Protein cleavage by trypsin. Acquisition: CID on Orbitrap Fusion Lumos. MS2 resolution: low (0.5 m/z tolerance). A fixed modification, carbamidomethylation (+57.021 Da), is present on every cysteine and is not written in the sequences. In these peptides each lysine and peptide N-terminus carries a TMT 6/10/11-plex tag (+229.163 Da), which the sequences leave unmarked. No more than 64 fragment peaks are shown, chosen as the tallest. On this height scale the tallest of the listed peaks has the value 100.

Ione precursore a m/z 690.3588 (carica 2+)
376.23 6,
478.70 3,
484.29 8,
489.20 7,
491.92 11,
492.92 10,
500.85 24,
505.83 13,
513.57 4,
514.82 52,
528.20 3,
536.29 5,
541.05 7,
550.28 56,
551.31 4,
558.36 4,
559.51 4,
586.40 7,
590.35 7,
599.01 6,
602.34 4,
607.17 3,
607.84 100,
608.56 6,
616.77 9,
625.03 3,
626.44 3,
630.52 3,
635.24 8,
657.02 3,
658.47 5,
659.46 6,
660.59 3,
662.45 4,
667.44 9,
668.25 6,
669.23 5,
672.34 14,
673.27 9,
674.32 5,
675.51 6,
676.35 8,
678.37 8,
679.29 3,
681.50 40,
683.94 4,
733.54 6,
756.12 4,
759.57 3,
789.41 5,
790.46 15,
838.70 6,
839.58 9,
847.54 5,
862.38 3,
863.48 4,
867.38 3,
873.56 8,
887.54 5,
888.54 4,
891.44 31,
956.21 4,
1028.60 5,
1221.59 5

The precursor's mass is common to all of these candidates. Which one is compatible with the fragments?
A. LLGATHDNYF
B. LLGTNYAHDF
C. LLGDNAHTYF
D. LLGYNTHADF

Answer: D (LLGYNTHADF).

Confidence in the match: confident, 99%
Ions assigned:
607.84 b9++
550.28 b8++
514.82 b7++
681.50 precursor-H2O++
891.44 b6+
790.46 b5+
505.83 b7-H2O++
676.35 b4+
873.56 b6-H2O+
489.20 y4+
590.35 y5+
1028.60 b7+
658.47 b4-H2O+
867.38 y7+